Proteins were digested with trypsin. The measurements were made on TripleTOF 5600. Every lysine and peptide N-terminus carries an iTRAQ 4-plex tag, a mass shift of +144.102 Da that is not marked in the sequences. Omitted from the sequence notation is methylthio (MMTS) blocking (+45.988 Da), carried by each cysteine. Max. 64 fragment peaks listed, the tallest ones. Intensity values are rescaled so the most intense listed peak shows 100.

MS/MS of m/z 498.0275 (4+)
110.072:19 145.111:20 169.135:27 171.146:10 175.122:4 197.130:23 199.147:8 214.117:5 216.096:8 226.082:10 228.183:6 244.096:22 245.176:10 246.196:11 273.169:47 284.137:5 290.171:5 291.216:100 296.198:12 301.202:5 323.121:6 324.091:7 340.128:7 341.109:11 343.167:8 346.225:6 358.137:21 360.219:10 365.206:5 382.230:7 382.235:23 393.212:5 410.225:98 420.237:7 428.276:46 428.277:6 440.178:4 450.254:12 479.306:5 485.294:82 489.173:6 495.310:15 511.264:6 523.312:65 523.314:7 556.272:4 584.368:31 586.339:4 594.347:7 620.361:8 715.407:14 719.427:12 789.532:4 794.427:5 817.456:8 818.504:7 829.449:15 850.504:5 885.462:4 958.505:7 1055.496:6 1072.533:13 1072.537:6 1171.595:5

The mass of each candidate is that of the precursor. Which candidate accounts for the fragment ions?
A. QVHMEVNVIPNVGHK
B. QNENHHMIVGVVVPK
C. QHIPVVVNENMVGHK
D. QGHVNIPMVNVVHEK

C. Ion matches (b and y): 5 for A, 2 for B, 16 for C and 3 for D.

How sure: 0.99
Ions assigned: y1 at 291.216, b2 at 410.225, y3 at 485.294, b3 at 523.312, b1 at 273.169, y2 at 428.276, y4 at 584.368, int(PV-CO) at 169.135, int(PV) at 197.130, int(NEN) at 358.137, tag ion at 145.111, imm. H at 110.072, a3 at 495.310, y6 at 829.449, y5 at 715.407, y8 at 1072.533, b5 at 719.427, int(PVV) at 296.198, b5++ at 360.219, a1 at 245.176, b4 at 620.361, y7 at 958.505, a2 at 382.230, b6 at 818.504, int(NEN-H2O) at 340.128, y8-NH3 at 1055.496, int(NENM) at 489.173, y9 at 1171.595